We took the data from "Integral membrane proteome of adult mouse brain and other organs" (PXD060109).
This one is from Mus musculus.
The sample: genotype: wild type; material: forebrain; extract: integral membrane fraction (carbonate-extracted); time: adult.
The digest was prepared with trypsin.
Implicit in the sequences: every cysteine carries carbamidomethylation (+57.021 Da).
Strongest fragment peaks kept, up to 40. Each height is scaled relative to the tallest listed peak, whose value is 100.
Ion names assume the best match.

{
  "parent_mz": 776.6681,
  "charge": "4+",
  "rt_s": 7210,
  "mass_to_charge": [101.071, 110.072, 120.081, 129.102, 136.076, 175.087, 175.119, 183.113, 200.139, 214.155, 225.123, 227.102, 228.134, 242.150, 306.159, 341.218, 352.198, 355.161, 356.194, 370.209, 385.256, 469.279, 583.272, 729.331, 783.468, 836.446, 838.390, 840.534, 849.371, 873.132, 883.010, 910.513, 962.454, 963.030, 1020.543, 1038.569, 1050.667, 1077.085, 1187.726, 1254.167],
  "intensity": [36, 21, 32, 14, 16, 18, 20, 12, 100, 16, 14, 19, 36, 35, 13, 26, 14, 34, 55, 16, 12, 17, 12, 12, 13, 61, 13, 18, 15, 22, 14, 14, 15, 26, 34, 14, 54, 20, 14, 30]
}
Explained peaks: 101.071 = Q immonium | 110.072 = H immonium | 175.119 = y1 | 200.139 = a2 | 214.155 = internal IQ-CO | 227.102 = internal PE | 228.134 = b2 | 242.150 = internal IQ | 355.161 = internal QPE | 356.194 = b3 | 370.209 = internal QLQ | 385.256 = y3 | 469.279 = b4 | 583.272 = internal PEQLD | 783.468 = y13^2+ | 836.446 = y22^3+ | 838.390 = b15^2+ | 840.534 = y7 | 883.010 = y16^2+ | 963.030 = y17^2+ | 1020.543 = y18^2+ | 1050.667 = y9 | 1077.085 = y19^2+ | 1187.726 = y10 | 1254.167 = y22^2+
Likeliest peptide: NIQLQPEQLDCGAAHLQHPLTILQPLR (99%)
Modifications: only the fixed ones | Formula: C136H223N41O40S | Intensity explained: 74% | Protein match: Plexin-D1 (Plxnd1, Q3UH93) | Organism: Mus musculus | Measured neutral mass: 3102.643 Da | Residues whose order the peaks leave open: N1-I2, P6-Q8, G12-A14, L16-Q17, P19-L20, T21-Q24, P25-L26